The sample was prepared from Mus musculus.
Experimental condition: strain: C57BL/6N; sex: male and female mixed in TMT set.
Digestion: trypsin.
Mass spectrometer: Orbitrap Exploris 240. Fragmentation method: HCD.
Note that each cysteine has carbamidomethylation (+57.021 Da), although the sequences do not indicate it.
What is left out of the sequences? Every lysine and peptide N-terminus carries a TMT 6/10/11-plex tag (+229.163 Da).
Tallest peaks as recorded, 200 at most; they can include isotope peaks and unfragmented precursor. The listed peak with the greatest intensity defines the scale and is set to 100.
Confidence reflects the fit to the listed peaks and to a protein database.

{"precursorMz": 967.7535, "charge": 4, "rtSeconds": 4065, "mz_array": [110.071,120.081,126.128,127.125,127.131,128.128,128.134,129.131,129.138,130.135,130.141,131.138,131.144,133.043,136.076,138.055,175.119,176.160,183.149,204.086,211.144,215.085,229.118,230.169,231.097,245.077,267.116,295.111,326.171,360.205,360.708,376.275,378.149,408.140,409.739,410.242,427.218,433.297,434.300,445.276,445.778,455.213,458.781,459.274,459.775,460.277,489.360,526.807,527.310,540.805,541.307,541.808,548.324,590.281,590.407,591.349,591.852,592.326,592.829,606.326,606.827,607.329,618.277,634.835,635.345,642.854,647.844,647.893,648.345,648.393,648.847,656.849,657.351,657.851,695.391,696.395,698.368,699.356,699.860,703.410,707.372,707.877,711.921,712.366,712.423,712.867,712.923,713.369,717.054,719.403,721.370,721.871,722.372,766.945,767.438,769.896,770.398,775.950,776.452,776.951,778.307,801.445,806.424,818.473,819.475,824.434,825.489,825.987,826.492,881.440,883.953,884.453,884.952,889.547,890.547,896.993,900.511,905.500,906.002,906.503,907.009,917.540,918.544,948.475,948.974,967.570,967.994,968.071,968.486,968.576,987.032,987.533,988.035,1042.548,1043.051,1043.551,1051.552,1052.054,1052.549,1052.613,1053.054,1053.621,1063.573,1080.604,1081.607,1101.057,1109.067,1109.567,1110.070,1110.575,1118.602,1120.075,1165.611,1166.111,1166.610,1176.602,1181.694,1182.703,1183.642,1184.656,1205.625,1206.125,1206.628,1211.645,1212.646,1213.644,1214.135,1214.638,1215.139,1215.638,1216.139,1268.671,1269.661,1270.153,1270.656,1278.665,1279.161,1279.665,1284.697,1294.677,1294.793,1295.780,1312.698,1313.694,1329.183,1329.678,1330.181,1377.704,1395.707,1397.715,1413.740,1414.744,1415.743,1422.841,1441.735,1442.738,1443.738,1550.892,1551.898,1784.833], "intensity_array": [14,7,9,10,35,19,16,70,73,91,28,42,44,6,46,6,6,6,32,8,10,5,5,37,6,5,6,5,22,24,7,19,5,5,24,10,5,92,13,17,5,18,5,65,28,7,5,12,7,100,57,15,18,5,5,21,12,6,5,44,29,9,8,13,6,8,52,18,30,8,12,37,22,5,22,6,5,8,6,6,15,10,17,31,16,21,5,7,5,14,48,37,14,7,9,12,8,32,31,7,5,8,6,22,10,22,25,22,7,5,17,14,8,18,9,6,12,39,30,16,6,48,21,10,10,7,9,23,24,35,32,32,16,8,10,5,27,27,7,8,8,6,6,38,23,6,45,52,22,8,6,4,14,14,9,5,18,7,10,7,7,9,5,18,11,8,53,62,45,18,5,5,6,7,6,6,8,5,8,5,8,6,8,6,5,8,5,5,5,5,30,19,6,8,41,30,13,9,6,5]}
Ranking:
- RGFEVVYMTEPIDEYCVQQLKEFDGK	99%
Mods: only the fixed ones; Error: +0.4 ppm; Bond coverage: 22 of 25; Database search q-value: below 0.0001; Protein: Heat shock protein HSP 90-beta (Hsp90ab1, P11499); Taxon: Mus musculus; Residues the ladder does not order: R1-E4
Peak assignments:
- 376.275: y1
- 433.297: y2
- 548.324: y3
- 695.391: y4
- 824.434: y5
- 1181.694: y6
- 591.349: y6^2
- 647.893: y7^2
- 1422.841: y8
- 711.921: y8^2
- 1550.892: y9
- 775.950: y9^2
- 825.489: y10^2
- 905.500: y11^2
- 987.032: y12^2
- 1051.552: y13^2
- 1109.067: y14^2
- 1165.611: y15^2
- 1214.135: y16^2
- 1278.665: y17^2
- 1329.183: y18^2
- 719.403: b4
- 360.205: b4^2
- 818.473: b5
- 409.739: b5^2
- 917.540: b6
- 459.274: b6^2
- 1080.604: b7
- 540.805: b7^2
- 1211.645: b8
- 606.326: b8^2
- 1312.698: b9
- 656.849: b9^2
- 1441.735: b10
- 721.370: b10^2
- 769.896: b11^2
- 883.953: b13^2
- 948.475: b14^2
- 806.424: y5-H2O
- 703.410: y8-NH3^2
- 766.945: y9-H2O^2
- 767.438: y9-NH3^2
- 896.993: y11-NH3^2
- 1042.548: y13-H2O^2
- 1205.625: y16-NH3^2
- 1269.661: y17-H2O^2
- 801.445: b5-NH3
- 900.511: b6-NH3
- 1063.573: b7-NH3
- 1294.677: b9-H2O
- 647.844: b9-H2O^2
- 712.366: b10-H2O^2
- 889.547: a6
- 1052.613: a7
- 1183.642: a8
- 1284.697: a9
- 1413.740: a10
- 183.149: internal-PI-CO
- 211.144: internal-PI
- 229.118: internal-EV
- 231.097: internal-TE
- 245.077: internal-DE
- 267.116: internal-YM-CO
- 295.111: internal-YM
- 326.171: internal-PID
- 408.140: internal-DEY
- 455.213: internal-EPID
- 618.277: internal-PIDEY
- 778.307: internal-PIDEYC
- 120.081: immonium F
- 133.043: immonium C(cam)
- 136.076: immonium Y
- 230.169: cleaved tag
- 126.128: reporter
- 127.125: reporter
- 127.131: reporter
- 128.128: reporter
- 128.134: reporter
- 129.131: reporter
- 129.138: reporter
- 130.135: reporter
- 130.141: reporter
- 131.138: reporter
- 131.144: reporter
- 360.708: b4^2+i
- 410.242: b5^2+i
- 434.300: y2+i
- 459.775: b6^2+i
- 460.277: b6^2+2i
- 541.307: b7^2+i
- 541.808: b7^2+2i
- 591.852: y6^2+i
- 606.827: b8^2+i
- 607.329: b8^2+2i
- 648.345: b9-H2O^2+i
- 648.393: y7^2+i
- 648.847: b9-H2O^2+2i
- 657.351: b9^2+i
- 657.851: b9^2+2i
- 696.395: y4+i
- 712.423: y8^2+i
- 712.867: b10-H2O^2+i
- 712.923: y8^2+2i
- 713.369: b10-H2O^2+2i
- 721.871: b10^2+i
- 722.372: b10^2+2i
- 770.398: b11^2+i
- 776.452: y9^2+i
- 776.951: y9^2+2i
- 819.475: b5+i
- 825.987: y10^2+i
- 826.492: y10^2+2i
- 884.453: b13^2+i
- 884.952: b13^2+2i
- 890.547: a6+i
- 906.002: y11^2+i
- 906.503: y11^2+2i
- 907.009: y11^2+3i
- 918.544: b6+i
- 948.974: b14^2+i
- 987.533: y12^2+i
- 988.035: y12^2+2i
- 1043.051: y13-H2O^2+i
- 1043.551: y13-H2O^2+2i
- 1052.054: y13^2+i
- 1052.549: y13^2+2i
- 1053.054: y13^2+3i
- 1053.621: a7+i
- 1081.607: b7+i
- 1109.567: y14^2+i
- 1110.070: y14^2+2i
- 1110.575: y14^2+3i
- 1166.111: y15^2+i
- 1166.610: y15^2+2i
- 1182.703: y6+i
- 1184.656: a8+i
- 1206.125: y16-NH3^2+i
- 1206.628: y16-NH3^2+2i
- 1212.646: b8+i
- 1213.644: b8+2i
- 1214.638: y16^2+i
- 1215.139: y16^2+2i
- 1215.638: y16^2+3i
- 1270.153: y17-H2O^2+i
- 1270.656: y17-H2O^2+2i
- 1279.161: y17^2+i
- 1279.665: y17^2+2i
- 1313.694: b9+i
- 1329.678: y18^2+i
- 1330.181: y18^2+2i
- 1414.744: a10+i
- 1415.743: a10+2i
- 1442.738: b10+i
- 1443.738: b10+2i
- 1551.898: y9+i